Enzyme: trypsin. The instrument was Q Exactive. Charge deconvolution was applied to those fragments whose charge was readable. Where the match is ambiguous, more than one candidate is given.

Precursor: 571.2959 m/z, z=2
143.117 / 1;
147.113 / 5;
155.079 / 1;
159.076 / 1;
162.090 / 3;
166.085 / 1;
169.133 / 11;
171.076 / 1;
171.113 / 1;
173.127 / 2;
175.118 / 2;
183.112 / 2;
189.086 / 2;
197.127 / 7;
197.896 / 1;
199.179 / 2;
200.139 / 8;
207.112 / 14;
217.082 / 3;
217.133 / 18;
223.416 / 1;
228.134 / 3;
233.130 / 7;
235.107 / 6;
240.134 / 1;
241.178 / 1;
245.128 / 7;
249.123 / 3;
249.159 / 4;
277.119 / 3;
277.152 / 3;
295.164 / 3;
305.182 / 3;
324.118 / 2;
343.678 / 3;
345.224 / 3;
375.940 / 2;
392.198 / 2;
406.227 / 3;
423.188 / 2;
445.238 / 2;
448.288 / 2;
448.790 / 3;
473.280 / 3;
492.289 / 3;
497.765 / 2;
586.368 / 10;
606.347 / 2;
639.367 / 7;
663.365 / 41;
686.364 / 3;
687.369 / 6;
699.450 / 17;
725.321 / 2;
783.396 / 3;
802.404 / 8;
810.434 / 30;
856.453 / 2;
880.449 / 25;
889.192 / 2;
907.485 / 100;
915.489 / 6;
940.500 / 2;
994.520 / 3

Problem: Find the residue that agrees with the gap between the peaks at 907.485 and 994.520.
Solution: The gap amounts to 87.035; the matching residue is serine (S) at residue mass 87.032.

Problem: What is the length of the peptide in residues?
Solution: Length: 11 residues.

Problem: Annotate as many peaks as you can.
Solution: 147.113 (y1); 305.182 (y3); 406.227 (y4); 606.347 (y6); 663.365 (y7); 810.434 (y8); 907.485 (y9); 994.520 (y10); 497.765 (y10²⁺); 235.107 (b2); 200.139 (y2-H2O); 295.164 (y6-NH3²⁺); 445.238 (y9-H2O²⁺); 207.112 (a2); 159.076 (SA internal); 171.076 (TS-H2O internal); 189.086 (TS internal); 217.133 (PF-CO internal); 245.128 (PF internal)

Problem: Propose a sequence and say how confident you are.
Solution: FSPFGSITSAK [firm, 99%]

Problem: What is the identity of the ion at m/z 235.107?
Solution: m/z 235.107: b2, the first 2 residues (FS), charge 1+.